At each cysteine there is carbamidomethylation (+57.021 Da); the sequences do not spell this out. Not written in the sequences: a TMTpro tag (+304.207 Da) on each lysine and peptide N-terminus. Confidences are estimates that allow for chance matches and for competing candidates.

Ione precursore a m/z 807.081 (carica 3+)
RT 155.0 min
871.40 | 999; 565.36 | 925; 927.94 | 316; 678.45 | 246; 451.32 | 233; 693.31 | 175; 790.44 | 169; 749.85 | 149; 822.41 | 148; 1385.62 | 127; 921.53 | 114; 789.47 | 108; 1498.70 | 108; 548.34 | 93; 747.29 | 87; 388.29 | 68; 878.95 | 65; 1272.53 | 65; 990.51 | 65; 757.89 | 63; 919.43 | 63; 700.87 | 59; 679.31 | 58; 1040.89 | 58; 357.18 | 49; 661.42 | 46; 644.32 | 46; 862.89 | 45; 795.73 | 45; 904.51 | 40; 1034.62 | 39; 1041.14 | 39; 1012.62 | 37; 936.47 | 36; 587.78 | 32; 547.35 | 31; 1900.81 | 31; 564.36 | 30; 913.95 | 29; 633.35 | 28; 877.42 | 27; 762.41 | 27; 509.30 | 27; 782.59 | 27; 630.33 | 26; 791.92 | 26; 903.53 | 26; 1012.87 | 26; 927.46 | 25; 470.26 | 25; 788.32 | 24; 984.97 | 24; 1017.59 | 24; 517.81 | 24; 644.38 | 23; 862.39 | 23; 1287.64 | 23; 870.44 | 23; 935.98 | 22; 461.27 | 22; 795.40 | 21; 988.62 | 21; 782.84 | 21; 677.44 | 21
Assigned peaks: y1+ +K at 451.32; y2+ +N at 565.36; y3+ +I at 678.45; y5+ +NE at 921.53; y5++ at 461.27; y6+ +L at 1034.62; y6++ at 517.81; b3+ +NVD at 633.35; b5+ +DE at 877.42; b6+ +I at 990.51; b8+ +S(+79.97)D at 1272.53; b9+ +I at 1385.62; b10+ +L at 1498.70; y2-H2O+ at 547.35; y2-NH3+ at 548.34; y3-NH3+ at 661.42; y5-H2O+ at 903.53; y5-NH3+ at 904.51; y6-NH3+ at 1017.59; y6-NH3++ at 509.30; b9-H3PO4+ at 1287.64; internal LNE at 357.18; internal ILNE at 470.26
Interpretation: NVDDEIS(+79.97)DILNEINK
How sure: 99%
Alternative assignments: -
Mods: phosphorylation on S7; Elemental formula: C88[13C]14H170N21[15N]4O39P; Intensity explained: 42%; Bonds covered: 9 of 14; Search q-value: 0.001; Source protein: Transcription factor 25, putative (PF3D7_0506800, Q8I434); Taxon: Plasmodium falciparum; Neutral mass: 2418.221 Da; Order not shown by the fragments: N1-D3, D4-E5, S7-D8, N11-E12

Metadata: The specimen is from Plasmodium falciparum 3D7. Recorded for this sample: strain: 3D7; material: schizonts; treatment: compound 2 for 2 h then washout for 15 min; extract: phosphopeptides (SMOAC TiO2 and Fe-NTA), high pH reversed-phase fraction; tmt mix: PKG-GFP control, pkg T695A and pkg T695E lines (rapamycin treated), 3 biological x 2 technical replicates; fraction: 4. The protease used was trypsin. Setup: Orbitrap Eclipse, CID.